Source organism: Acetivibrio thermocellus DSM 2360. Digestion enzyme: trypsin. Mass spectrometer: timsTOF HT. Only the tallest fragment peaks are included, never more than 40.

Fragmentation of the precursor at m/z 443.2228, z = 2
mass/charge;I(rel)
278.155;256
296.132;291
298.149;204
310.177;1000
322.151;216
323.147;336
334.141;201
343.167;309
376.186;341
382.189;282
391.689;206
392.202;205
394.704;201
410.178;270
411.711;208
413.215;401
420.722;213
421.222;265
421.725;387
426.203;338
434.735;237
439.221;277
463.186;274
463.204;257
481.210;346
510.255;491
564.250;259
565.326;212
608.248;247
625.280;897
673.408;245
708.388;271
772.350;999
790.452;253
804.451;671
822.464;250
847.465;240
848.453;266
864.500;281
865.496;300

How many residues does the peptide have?
The peptide has 7 residues.

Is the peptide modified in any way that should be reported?
No, nothing to report.

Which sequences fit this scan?
LFDAEYK - 99%

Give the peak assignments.
310.177 y2; 439.221 y3; 510.255 y4; 625.280 y5; 772.350 y6; 376.186 b3; 608.248 y5-NH3; 334.141 internal FDA

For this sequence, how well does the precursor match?
By calculation the m/z is 443.2213, which means an error of +3.5 ppm.

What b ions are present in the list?
b3.